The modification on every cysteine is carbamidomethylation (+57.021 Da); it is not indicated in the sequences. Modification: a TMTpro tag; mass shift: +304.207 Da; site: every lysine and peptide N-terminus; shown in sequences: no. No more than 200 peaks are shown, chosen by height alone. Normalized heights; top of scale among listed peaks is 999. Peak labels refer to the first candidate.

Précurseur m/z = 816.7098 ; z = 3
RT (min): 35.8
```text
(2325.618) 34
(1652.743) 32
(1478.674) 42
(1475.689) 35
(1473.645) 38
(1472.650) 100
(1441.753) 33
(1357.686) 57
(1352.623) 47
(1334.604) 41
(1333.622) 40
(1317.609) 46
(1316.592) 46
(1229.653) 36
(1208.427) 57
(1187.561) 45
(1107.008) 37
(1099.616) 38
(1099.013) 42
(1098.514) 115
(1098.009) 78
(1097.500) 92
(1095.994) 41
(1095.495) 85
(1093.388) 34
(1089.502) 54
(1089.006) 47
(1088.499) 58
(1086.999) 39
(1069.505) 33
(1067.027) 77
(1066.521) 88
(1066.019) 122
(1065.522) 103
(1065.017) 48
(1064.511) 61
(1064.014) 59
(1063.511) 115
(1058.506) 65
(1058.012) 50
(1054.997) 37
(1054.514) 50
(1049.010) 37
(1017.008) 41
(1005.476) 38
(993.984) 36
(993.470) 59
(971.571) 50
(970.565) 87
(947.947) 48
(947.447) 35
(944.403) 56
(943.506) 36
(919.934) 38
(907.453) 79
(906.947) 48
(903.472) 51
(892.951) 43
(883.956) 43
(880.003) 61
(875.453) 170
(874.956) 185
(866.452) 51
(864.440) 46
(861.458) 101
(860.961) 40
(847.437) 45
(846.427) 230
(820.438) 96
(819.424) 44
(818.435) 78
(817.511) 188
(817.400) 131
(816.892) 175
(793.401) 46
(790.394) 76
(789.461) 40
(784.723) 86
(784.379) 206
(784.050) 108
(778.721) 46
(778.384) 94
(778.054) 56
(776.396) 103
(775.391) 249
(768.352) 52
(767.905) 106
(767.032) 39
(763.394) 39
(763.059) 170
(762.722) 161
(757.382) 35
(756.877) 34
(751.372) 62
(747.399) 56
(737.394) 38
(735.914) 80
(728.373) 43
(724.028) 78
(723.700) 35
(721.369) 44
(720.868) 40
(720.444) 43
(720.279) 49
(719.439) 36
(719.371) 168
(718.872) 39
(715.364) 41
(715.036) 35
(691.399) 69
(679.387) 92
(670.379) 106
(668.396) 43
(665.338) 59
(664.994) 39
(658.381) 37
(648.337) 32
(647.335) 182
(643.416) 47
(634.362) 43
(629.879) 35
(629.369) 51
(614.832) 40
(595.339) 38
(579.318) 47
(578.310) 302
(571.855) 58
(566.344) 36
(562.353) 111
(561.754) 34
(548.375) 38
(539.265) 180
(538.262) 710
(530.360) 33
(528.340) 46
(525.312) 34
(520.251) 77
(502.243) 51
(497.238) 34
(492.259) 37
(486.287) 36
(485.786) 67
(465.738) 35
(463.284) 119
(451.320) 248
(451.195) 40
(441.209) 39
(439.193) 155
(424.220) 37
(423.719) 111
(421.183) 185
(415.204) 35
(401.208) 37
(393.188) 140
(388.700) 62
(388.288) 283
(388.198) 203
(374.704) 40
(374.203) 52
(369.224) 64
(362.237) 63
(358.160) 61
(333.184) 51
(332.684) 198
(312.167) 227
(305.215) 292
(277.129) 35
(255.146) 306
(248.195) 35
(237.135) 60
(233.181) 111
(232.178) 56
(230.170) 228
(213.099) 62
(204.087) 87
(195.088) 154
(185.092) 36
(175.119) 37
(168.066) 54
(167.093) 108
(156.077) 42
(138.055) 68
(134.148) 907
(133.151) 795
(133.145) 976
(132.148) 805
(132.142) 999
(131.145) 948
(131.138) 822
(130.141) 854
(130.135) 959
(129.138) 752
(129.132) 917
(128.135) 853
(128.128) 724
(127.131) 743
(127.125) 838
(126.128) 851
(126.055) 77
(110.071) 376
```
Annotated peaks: 110.07: immonium H | 126.13: reporter | 127.13: reporter | 127.13: reporter | 128.13: reporter | 128.14: reporter | 129.13: reporter | 129.14: reporter | 130.14: reporter | 130.14: reporter | 131.14: reporter | 131.15: reporter | 132.14: reporter | 132.15: reporter | 133.15: reporter | 133.15: reporter | 134.15: reporter | 237.14: y2-H2O+ | 255.15: y2+ | 305.22: intact tag | 312.17: y3+ | 362.24: b1+ | 421.18: internal-PEGH | 441.21: y4+ | 463.28: b2+ | 485.79: y6++ | 486.29: y6++ M+1 | 520.25: y5-H2O+ | 538.26: y5+ | 539.27: y5+ M+1 | 578.31: b3+ | 579.32: b3+ M+1 | 614.83: y8++ | 647.34: b4-H3PO4+ | 648.34: b4-H3PO4+ M+1 | 691.40: internal-EEK | 775.39: b5-H3PO4+ | 776.40: b5-H3PO4+ M+1 | 784.05: precursor-H3PO4+++ | 784.38: precursor-H3PO4+++ M+1 | 820.44: internal-EEEK | 846.43: b6-H3PO4+ | 847.44: b6-H3PO4+ M+1 | 906.95: b11-H3PO4++ | 907.45: b11-H3PO4++ M+1 | 944.40: b6+ | 970.57: y6+ | 971.57: y6+ M+1 | 993.47: b7-H3PO4+ | 1088.50: b14-H2O++ | 1089.01: b14-H2O++ M+1 | 1089.50: b14-H2O++ M+2 | 1097.50: b14++ | 1098.01: b14++ M+1 | 1098.51: b14++ M+2 | 1099.01: b14++ M+3 | 1099.62: y7+ | 1357.69: y9+
Hits:
  GTDS(+79.97)QAM(+15.99)EEEKPEGHV (fairly high)
Modified residues: phosphorylation on S4 and oxidation on M7; Chemical formula: C86[13C]14H161N22[15N]4O40PS; Calculated monoisotopic mass: 2447.1173 Da; Protein: Peptidyl-prolyl cis-trans isomerase FKBP5 (FKBP5, Q13451); Residues: 442-457; Order taken from the database: S4-A6, H15-V16

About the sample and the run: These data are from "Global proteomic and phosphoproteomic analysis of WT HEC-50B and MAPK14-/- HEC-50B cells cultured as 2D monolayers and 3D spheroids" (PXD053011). Derived from Homo sapiens. The study asks how 3D spheroid culture, which mimics malignant peritoneal effusion, changes the proteome and phosphoproteome of high grade endometrial carcinoma cells, and whether the kinase MAPK14 (p38a) is needed for these changes. Wild type and MAPK14 knockout HEC-50B cells were grown as 2D monolayers or 3D spheroids for 12 days in biological triplicate, then TMTpro 16plex labelled and pooled. These runs are the phosphopeptide-enriched fractions of the pooled plex. Conditions of this sample: strain: HEC-50B; material: cells; time: 12 days culture; extract: phosphopeptides (Fe-NTA enrichment); mixed conditions: wild type and MAPK14 knockout, 2D monolayer and 3D spheroid; fraction: 3. Cleaved with trypsin. MS/MS on Orbitrap Exploris 480, fragmentation by HCD.